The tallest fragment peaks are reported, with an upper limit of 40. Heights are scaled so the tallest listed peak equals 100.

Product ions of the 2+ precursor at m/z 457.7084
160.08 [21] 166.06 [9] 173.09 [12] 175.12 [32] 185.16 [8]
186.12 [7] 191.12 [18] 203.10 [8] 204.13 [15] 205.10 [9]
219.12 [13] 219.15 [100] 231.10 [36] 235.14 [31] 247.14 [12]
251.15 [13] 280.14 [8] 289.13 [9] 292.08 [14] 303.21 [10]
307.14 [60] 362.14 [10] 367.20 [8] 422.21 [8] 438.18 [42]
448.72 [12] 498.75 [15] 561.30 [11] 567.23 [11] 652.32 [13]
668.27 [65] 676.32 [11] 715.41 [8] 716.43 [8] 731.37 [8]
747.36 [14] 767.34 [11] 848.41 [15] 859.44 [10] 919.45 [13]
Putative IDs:
1) FVTEMC(cam)K, probability 0.99
PTMs: carbamidomethylation on C6 | Molecular formula: C39H63N9O12S2 | Theoretical neutral mass: 913.4038 Da | Error: -1.7 ppm | Intensity explained: 51% | Backbone bonds with an ion: 5 of 6 | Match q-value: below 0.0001 | Organism: Ruegeria pomeroyi | Residues the ladder does not order: C6-K7
Ions assigned:
219.15: a2
668.27: y5
307.14: y2
438.18: y3
231.10: internal-TE
292.08: internal-MC(cam)
247.14: b2
567.23: y4
767.34: y6
362.14: internal-TEM
289.13: y2-H2O
203.10: internal-TE-CO
Likely interfering peptide: MTAFATADEEKR [z=3] - y1 175.12, y2 303.21, y4 561.30, y5 676.32, y6 747.36, y7 848.41, y8 919.45

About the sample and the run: The study's record names Alteromonas macleodii and Ruegeria pomeroyi DSS-3. Experimental condition: strain: DSS-3; material: cells; medium: acetate. For digestion, trypsin was used. The experiment used Orbitrap Fusion as its mass spectrometer.